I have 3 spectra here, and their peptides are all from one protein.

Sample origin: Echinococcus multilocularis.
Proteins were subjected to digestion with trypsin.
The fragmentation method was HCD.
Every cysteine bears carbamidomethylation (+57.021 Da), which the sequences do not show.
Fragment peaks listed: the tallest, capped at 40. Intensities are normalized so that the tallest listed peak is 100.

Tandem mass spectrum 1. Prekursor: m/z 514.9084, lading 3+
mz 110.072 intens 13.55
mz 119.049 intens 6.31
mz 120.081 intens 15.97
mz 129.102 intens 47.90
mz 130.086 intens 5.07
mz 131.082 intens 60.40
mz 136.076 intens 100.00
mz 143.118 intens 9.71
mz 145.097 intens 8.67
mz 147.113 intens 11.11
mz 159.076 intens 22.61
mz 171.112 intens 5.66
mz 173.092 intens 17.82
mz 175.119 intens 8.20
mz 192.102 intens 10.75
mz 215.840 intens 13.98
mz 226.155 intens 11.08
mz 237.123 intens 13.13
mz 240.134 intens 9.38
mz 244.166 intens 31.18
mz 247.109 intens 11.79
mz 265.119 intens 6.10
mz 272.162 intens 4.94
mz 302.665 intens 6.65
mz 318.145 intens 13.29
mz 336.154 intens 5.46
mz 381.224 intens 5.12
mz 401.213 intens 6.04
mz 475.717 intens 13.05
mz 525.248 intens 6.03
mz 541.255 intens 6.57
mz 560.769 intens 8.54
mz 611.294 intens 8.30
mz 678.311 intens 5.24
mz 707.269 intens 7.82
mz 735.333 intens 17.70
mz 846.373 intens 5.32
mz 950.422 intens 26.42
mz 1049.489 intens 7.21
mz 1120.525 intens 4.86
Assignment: SAYTAVSQGHCHPK
Confidence: almost certain, 99%
Fragment assignments: {"147.113": "y1", "244.166": "y2", "381.224": "y3", "541.255": "y4", "678.311": "y5", "735.333": "y6", "950.422": "y8", "475.717": "y8^2", "1049.489": "y9", "525.248": "y9^2", "1120.525": "y10", "560.769": "y10^2", "611.294": "y11^2", "159.076": "b2", "129.102": "y1-18", "130.086": "y1-17", "226.155": "y2-18", "846.373": "y7-17", "131.082": "a2", "143.118": "int(AV-28)", "145.097": "int(TA-28)", "171.112": "int(AV)", "173.092": "int(TA)", "237.123": "int(YT-28)", "247.109": "int(YT-18)", "265.119": "int(YT)", "272.162": "int(TAV)", "318.145": "int(AYT-18)", "336.154": "int(AYT)", "110.072": "immonium H", "136.076": "immonium Y"}

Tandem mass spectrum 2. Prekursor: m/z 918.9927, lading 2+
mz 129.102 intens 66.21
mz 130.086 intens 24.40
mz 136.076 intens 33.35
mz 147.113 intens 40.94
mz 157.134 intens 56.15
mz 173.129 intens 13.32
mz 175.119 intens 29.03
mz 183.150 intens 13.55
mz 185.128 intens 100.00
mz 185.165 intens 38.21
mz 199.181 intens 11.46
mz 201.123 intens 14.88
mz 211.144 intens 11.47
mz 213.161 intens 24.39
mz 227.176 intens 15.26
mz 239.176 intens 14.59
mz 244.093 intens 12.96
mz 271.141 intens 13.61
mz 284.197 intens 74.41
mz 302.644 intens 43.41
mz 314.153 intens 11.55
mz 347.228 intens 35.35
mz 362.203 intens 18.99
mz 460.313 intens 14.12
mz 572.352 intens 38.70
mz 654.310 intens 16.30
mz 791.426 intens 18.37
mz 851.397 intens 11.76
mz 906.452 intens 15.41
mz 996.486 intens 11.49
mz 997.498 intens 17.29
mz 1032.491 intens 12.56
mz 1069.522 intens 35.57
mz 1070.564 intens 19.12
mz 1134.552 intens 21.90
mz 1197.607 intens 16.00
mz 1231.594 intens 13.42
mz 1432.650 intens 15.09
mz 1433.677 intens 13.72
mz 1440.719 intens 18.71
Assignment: AIVINEKYDAMEISLK
Confidence: almost certain, 99%
Fragment assignments: {"147.113": "y1", "347.228": "y3", "460.313": "y4", "791.426": "y7", "906.452": "y8", "1069.522": "y9", "1197.607": "y10", "185.128": "b2", "284.197": "b3", "129.102": "y1-18", "130.086": "y1-17", "1231.594": "b11-17", "157.134": "a2", "173.129": "int(IS-28)", "185.165": "int(IV-28)", "201.123": "int(IS)", "213.161": "int(IV)", "244.093": "int(NE)", "136.076": "immonium Y"}

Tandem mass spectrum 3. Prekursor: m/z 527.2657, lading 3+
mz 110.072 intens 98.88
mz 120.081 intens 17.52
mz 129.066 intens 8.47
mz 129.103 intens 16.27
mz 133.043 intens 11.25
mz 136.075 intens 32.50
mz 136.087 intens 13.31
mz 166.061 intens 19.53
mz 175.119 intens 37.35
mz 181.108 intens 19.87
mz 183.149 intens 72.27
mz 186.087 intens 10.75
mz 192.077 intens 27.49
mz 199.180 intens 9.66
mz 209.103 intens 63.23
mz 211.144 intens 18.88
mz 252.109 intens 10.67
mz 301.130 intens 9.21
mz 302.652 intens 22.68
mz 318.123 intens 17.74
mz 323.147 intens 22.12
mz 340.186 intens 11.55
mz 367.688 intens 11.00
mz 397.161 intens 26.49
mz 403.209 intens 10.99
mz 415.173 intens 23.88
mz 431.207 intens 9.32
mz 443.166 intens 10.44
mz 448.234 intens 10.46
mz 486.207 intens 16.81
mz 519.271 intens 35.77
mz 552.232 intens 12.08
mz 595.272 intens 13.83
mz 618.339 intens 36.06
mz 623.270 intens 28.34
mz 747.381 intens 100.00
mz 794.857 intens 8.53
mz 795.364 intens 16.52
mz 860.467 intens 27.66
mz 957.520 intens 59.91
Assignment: AHNYHPIEVALCR
Confidence: almost certain, 99%
Fragment assignments: {"175.119": "y1", "448.234": "y3", "519.271": "y4", "618.339": "y5", "747.381": "y6", "860.467": "y7", "957.520": "y8", "209.103": "b2", "323.147": "b3", "486.207": "b4", "623.270": "b5", "318.123": "y2-17", "431.207": "y3-17", "181.108": "a2", "595.272": "a5", "183.149": "int(PI-28)", "211.144": "int(PI)", "252.109": "int(HN)", "301.130": "int(YH)", "340.186": "int(PIE)", "415.173": "int(HNY)", "552.232": "int(HNYH)", "110.072": "immonium H", "133.043": "immonium C(cam)", "136.075": "immonium Y"}

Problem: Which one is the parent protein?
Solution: Ornithine aminotransferase (EmuJ_001032200, U6I0U1).

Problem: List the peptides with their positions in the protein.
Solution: AHNYHPIEVALCR (24-36), SAYTAVSQGHCHPK (55-68), AIVINEKYDAMEISLK (351-366).

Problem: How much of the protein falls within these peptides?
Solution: 10% (43 of 412 residues).